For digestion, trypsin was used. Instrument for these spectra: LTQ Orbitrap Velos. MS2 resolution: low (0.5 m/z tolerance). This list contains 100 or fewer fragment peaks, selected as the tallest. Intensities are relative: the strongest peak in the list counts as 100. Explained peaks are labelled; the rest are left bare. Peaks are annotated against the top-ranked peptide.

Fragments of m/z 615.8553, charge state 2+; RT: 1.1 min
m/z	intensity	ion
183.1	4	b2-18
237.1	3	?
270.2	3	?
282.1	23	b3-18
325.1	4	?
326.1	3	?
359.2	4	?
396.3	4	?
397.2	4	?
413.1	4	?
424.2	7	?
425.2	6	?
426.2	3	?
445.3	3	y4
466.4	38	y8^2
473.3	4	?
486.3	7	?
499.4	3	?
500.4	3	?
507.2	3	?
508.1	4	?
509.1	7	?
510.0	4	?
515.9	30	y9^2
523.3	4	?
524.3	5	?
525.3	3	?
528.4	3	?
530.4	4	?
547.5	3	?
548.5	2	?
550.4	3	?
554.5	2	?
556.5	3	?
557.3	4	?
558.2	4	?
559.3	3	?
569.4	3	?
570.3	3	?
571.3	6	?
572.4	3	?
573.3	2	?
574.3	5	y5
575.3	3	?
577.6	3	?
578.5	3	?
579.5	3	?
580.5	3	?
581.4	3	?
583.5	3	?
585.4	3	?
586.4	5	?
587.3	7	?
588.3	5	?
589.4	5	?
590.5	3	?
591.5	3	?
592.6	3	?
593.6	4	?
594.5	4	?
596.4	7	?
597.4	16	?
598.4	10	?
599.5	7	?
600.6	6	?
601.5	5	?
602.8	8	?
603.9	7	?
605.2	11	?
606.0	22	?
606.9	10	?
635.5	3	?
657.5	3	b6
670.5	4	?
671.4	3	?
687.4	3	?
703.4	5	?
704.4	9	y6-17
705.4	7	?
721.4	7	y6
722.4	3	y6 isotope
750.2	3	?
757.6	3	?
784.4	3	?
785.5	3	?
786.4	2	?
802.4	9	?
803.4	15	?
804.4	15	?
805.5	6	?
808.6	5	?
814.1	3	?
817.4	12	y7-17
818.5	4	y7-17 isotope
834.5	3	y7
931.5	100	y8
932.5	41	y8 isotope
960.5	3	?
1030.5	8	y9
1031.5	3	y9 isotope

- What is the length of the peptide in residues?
  The peptide has 11 residues.

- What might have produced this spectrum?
  * VTVPLFEAVQK, almost certain